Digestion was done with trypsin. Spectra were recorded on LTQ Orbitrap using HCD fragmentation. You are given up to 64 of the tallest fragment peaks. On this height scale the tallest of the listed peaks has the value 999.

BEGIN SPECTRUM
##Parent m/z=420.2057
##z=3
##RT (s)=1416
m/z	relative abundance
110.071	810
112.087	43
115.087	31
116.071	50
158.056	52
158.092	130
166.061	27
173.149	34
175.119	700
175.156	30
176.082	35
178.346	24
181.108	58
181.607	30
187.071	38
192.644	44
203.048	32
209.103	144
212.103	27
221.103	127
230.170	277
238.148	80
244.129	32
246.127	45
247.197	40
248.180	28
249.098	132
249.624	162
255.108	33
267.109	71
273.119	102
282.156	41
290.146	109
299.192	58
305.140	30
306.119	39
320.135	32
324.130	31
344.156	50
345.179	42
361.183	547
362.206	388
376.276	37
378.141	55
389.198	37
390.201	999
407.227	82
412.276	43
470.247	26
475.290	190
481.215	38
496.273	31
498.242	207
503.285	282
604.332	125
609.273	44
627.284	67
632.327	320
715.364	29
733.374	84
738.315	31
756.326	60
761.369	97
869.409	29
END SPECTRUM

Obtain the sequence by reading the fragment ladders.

The precursor m/z of 420.2057 at charge 3+ translates to a neutral mass of 1257.595 Da.

Take water plus a proton (19.018) as the start and read the y series from the C-terminus:
y1 175.119: +156.101 = R
y2 290.146: +115.027 = D
y3 361.183: +71.037 = A
y4 498.242: +137.059 = H
y5 627.284: +129.042 = E
y6 756.326: +129.042 = E
y7 869.409: +113.083 = L/I
Taking the last y ion from MH+ leaves 389.19 = C(+57.02) with the terminal +229.16

b series, read from the N-terminus, beginning at a proton (1.007):
b1 390.201: +389.194 = C(+57.02) with the terminal +229.16
b2 503.285: +113.084 = L/I
b3 632.327: +129.042 = E
b4 761.369: +129.042 = E

This spectrum was matched to [TMT6plex]-C[Carbamidomethyl]IEEHADR, which has a computed mass of 1257.597 Da. Caveat: nothing in these steps tells L from I.

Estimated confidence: very strong
Peak assignments: 175.119 -> y1 +R, 290.146 -> y2 +D, 361.183 -> y3 +A, 498.242 -> y4 +H, 249.624 -> y4^2, 627.284 -> y5 +E, 756.326 -> y6 +E, 869.409 -> y7 +I, 390.201 -> b1 +[TMT6plex]-C[Carbamidomethyl], 503.285 -> b2 +I, 632.327 -> b3 +E, 761.369 -> b4 +E, 158.092 -> y1-NH3, 273.119 -> y2-NH3, 344.156 -> y3-NH3, 481.215 -> y4-NH3, 609.273 -> y5-H2O, 305.140 -> y5-H2O^2, 738.315 -> y6-H2O, 362.206 -> a1, 475.290 -> a2, 604.332 -> a3, 733.374 -> a4, 181.108 -> int. HA-CO, 187.071 -> int. AD, 209.103 -> int. HA, 249.098 -> int. EH-H2O, 267.109 -> int. EH, 324.130 -> int. HAD, 110.071 -> immonium H, 112.087 -> immonium R-NH3, 230.170 -> whole tag